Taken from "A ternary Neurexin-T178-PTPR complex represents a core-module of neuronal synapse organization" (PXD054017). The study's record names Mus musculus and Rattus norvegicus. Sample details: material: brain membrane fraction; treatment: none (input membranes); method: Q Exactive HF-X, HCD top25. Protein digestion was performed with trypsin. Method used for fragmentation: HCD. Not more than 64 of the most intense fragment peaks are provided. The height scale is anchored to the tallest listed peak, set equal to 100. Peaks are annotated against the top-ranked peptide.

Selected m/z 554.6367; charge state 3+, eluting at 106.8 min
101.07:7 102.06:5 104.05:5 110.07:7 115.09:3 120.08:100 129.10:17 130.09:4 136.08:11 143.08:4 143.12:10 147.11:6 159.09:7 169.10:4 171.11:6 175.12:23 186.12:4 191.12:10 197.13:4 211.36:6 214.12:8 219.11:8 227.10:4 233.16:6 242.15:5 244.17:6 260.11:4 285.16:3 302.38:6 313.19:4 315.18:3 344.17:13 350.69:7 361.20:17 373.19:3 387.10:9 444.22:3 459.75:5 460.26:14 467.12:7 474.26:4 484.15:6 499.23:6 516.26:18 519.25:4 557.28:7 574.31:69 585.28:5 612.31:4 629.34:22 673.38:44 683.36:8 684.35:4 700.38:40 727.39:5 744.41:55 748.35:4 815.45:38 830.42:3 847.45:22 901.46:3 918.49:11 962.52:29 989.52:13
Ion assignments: y1 +R at 175.12; y2 +W at 361.20; y3 +V at 460.26; y4 +N at 574.31; y5 +V at 673.38; y6 +A at 744.41; y7 +A at 815.45; y8 +F at 962.52; b4 at 516.26; b5 +L at 629.34; b5++ at 315.18; b6 +A at 700.38; b6++ at 350.69; b7 +F at 847.45; b8 +A at 918.49; b8++ at 459.75; b9 +A at 989.52; y2-NH3 at 344.17; y4-NH3 at 557.28; y6-NH3 at 727.39; b2-H2O++ at 120.08; b4-NH3 at 499.23; b5-NH3 at 612.31; b6-NH3 at 683.36; b7-NH3 at 830.42; b8-NH3 at 901.46; int AA-CO at 115.09; int AA at 143.08; int AV-CO at 143.12; int AV at 171.11; int VN-CO at 186.12; int AF-CO at 191.12; int VN at 214.12; int AF at 219.11; int QL at 242.15; int QM at 260.11; int AVN at 285.16; int QLA at 313.19; int MQL at 373.19; int MQLA at 444.22; imm(Q) at 101.07; imm(M) at 104.05; imm(W) at 159.09; b6-NH3 iso1 at 684.35
Best match: KQMQLAFAAVNVWR, probability 99%
Modifications: none
Calculated monoisotopic mass: 1660.8872 Da
Precursor mass error: +0.7 ppm
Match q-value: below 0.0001
Precursor neutral mass: 1660.888 Da